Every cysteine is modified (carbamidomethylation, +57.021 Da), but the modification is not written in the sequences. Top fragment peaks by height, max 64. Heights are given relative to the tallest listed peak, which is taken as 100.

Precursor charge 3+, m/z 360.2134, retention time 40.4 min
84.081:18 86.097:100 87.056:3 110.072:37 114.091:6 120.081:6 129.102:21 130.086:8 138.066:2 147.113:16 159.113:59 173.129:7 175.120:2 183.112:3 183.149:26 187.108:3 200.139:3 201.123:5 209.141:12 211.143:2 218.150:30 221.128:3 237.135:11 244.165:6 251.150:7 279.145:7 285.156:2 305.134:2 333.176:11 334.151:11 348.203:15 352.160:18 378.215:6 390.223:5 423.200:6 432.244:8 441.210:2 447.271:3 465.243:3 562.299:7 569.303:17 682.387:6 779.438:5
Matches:
1) LSVPIHVDAK [0.99]
Modified residues: none
Precursor error: +0.1 ppm
Matched intensity: 89%
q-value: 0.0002
Marked peaks: immonium K-NH3 = 84.081, immonium L/I = 86.097, immonium H = 110.072, y1-H2O = 129.102, y1-NH3 = 130.086, y1 = 147.113, SV-CO internal = 159.113, a2 = 173.129, b2-H2O = 183.112, PI-CO internal = 183.149, SV internal = 187.108, y2-H2O = 200.139, b2 = 201.123, HV-CO internal = 209.141, PI internal = 211.143, y2 = 218.150, HV internal = 237.135, IH internal = 251.150, y5²⁺ = 285.156, y3 = 333.176, PIH internal = 348.203, HVD internal = 352.160, y7²⁺ = 390.223, HVDA internal = 423.200, y4 = 432.244, VPIH internal = 447.271, IHVD internal = 465.243, PIHVD internal = 562.299, y5 = 569.303, y6 = 682.387, y7 = 779.438

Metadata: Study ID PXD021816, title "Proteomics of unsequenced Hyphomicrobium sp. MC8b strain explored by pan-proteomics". Source organism: Hyphomicrobium sp. MC8b. Differential label-free shotgun proteomics of the unsequenced dichloromethane-degrading bacterium Hyphomicrobium sp. MC8b grown with dichloromethane or methanol as sole carbon source (five biological replicates each in the study), searched against a pan-proteome database of 13 Hyphomicrobium genomes. The aim was to identify proteins needed for dichloromethane degradation, notably the DcmA dehalogenase. The sample: strain: MC8b; material: cells; medium: mineral minimal medium; time: exponential phase; genome: PRJEB40967. The proteins had been digested by trypsin. Data were collected on Q Exactive HF.